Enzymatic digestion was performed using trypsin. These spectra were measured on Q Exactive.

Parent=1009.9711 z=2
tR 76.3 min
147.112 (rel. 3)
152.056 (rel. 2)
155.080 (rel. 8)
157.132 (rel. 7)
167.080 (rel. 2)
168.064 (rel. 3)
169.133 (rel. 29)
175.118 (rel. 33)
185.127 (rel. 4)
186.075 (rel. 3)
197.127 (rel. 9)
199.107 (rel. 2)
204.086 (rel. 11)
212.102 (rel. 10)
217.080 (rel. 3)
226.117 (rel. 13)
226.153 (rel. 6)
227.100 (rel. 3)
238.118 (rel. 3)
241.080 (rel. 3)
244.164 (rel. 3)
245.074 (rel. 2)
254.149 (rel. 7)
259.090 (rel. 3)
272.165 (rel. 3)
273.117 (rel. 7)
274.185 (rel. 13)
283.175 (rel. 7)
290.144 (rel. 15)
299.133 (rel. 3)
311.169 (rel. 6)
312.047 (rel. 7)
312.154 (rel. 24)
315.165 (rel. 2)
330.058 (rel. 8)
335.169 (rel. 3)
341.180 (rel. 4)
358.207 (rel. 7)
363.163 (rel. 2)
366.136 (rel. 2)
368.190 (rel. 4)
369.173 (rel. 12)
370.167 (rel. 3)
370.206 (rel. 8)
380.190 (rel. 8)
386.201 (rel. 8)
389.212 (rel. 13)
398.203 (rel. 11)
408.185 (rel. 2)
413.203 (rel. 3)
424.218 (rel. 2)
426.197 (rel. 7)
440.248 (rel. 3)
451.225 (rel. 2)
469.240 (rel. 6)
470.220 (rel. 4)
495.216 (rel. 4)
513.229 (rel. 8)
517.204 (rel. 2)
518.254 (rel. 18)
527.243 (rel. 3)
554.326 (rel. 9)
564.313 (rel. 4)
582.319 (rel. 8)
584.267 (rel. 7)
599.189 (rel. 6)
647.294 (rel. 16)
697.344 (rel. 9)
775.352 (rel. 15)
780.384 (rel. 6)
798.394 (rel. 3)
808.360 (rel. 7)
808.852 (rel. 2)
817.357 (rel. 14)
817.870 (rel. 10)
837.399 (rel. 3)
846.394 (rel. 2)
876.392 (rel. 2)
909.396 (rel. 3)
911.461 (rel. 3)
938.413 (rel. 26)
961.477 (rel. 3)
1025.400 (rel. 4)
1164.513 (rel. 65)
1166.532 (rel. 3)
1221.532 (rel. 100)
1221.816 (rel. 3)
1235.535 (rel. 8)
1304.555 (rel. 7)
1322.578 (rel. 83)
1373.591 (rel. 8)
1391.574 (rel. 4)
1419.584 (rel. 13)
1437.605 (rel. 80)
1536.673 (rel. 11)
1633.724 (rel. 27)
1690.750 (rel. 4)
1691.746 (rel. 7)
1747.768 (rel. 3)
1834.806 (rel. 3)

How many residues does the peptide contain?
19 residues.

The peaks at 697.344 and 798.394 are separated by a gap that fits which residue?
gap=101.050; residue=threonine (T); residue mass=101.048

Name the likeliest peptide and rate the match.
LASGGPVDTGPEYQQ[+0.9840]EVDR
Assignment confidence: very high, 98%
Other possibilities: none close

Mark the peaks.
y10 at 1221.53; y11 at 1322.58; y12 at 1437.61; y9 at 1164.51; y1 at 175.12; internal PV-CO at 169.13; y14 at 1633.72; y7 at 938.41; internal PVD at 312.15; y4 at 518.25; y5 at 647.29; y6 at 775.35; y2 at 290.14; y14²⁺ at 817.36; y3 at 389.21; y12-H2O at 1419.58; internal GPVD at 369.17; y13 at 1536.67; internal GGP at 212.10; internal PV at 197.13; b8 at 697.34; a7 at 554.33; internal GP at 155.08; b7 at 582.32; b5 at 386.20; b3-H2O at 254.15; y15 13C at 1691.75; a2 at 157.13; a5 at 358.21; y2-NH3 at 273.12; y14-H2O²⁺ at 808.36; y11-H2O at 1304.56; b9-H2O at 780.38; b4-H2O at 311.17; y15 at 1690.75; b2 at 185.13; internal PVDTG at 470.22; b7-H2O at 564.31; b5-H2O at 368.19; internal SGGP at 299.13; y17 at 1834.81; internal PVDT at 413.20; internal Q[+0.9840]E-H2O at 241.08; b9 at 798.39; internal PE at 227.10; y16 at 1747.77; internal Q[+0.9840]E at 259.09; internal DT at 217.08; a3 at 244.16; y17-NH3²⁺ at 909.40; b10-H2O at 837.40; y14-NH3²⁺ at 808.85; internal PE-CO at 199.11

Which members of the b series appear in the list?
b2, b5, b7, b8 and b9.

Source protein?
ATP synthase peripheral stalk subunit F6, mitochondrial (Atp5pf, P21571, Rattus norvegicus), residues 55 to 73.

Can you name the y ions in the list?
y1, y2, y3, y4, y5, y6, y7, y9, y10, y11, y12, y13, y14, y15, y16 and y17.

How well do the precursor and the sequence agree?
Taking 1009.9687 as the calculated m/z, the error equals +2.4 ppm.